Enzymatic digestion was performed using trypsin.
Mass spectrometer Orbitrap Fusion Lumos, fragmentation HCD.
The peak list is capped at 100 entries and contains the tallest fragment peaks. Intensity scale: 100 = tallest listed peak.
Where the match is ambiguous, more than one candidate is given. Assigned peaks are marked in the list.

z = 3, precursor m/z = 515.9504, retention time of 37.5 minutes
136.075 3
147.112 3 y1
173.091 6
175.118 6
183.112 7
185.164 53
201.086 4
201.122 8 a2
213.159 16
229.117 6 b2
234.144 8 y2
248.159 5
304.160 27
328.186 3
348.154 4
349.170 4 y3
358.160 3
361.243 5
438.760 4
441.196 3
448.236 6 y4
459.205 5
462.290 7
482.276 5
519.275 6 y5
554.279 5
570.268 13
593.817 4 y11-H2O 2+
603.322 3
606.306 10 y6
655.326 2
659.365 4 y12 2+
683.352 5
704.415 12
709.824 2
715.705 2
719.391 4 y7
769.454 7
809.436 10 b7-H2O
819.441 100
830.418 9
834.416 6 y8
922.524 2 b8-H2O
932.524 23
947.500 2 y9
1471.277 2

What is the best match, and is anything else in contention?
EVLEKIDLSAVDSK
Probability correct: 0.99
Apparently also in the isolation window: VLDELTLTK, 2+, precursor 516.30. Ions: b2 213.159, y2 248.159, b3 328.186, y3 361.243, y4 462.290, y6 704.415, y7 819.441, y8 932.524